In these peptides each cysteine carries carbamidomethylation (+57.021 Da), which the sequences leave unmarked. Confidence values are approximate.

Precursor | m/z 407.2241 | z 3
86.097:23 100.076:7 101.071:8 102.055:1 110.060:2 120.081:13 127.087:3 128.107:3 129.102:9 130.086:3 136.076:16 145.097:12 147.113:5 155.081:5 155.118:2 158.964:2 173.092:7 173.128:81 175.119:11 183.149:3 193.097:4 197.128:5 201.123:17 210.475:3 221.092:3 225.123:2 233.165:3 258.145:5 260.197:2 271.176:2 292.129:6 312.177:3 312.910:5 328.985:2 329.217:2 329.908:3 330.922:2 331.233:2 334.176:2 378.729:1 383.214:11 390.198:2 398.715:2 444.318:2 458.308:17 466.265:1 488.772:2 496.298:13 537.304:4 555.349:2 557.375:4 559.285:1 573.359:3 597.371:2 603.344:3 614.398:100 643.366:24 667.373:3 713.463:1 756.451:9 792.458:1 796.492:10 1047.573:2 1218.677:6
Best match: ATAGYLFIAHR
Conf.: 0.99
Mods: none
Chemical formula: C57H86N16O14
Precursor mass error: -0.4 ppm
Bonds covered: 8 of 10
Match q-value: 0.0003
Protein match: Proteasome subunit beta (psmB, A0A2K5ANL0)
Position in protein: 40-50
Stretches of unproven order: A1-T2, G4-Y5
Ions assigned:
86.097 23 Imm-L/I
100.076 7 unassigned
101.071 8 unassigned
102.055 1 unassigned
110.060 2 unassigned
120.081 13 Imm-F
127.087 3 unassigned
128.107 3 unassigned
129.102 9 unassigned
130.086 3 unassigned
136.076 16 Imm-Y
145.097 12 a2
147.113 5 unassigned
155.081 5 b2-H2O
155.118 2 unassigned
158.964 2 unassigned
173.092 7 b2
173.128 81 unassigned
175.119 11 y1
183.149 3 unassigned
193.097 4 unassigned
197.128 5 unassigned
201.123 17 unassigned
210.475 3 unassigned
221.092 3 unassigned
225.123 2 unassigned
233.165 3 unassigned
258.145 5 unassigned
260.197 2 unassigned
271.176 2 unassigned
292.129 6 internal-AGY
312.177 3 y2
312.910 5 unassigned
328.985 2 unassigned
329.217 2 unassigned
329.908 3 unassigned
330.922 2 unassigned
331.233 2 unassigned
334.176 2 internal-GYL
378.729 1 y6²⁺
383.214 11 y3
390.198 2 unassigned
398.715 2 unassigned
444.318 2 unassigned
458.308 17 unassigned
466.265 1 unassigned
488.772 2 y8²⁺
496.298 13 y4
537.304 4 internal-YLFI
555.349 2 unassigned
557.375 4 unassigned
559.285 1 b6-H2O
573.359 3 unassigned
597.371 2 unassigned
603.344 3 unassigned
614.398 100 unassigned
643.366 24 y5
667.373 3 unassigned
713.463 1 unassigned
756.451 9 y6
792.458 1 unassigned
796.492 10 unassigned
1047.573 2 y9
1218.677 6 unassigned

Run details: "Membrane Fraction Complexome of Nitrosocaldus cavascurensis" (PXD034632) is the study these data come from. The sample was taken from Candidatus Nitrosocaldus cavascurensis. Conditions of this sample: material: cell membrane fraction; medium: freshwater medium with 1 mM ammonium chloride and 1 mM pyruvate; setting: bioreactor batch culture at 68 °C, pH 7.0; extract: n-dodecyl-beta-D-maltoside solubilized membrane proteins, blue-native PAGE gel bands. Peptides were generated by digestion with trypsin. MS used: Q Exactive HF. Fragment m/z values are singly charged equivalents where a charge could be assigned, and as recorded otherwise.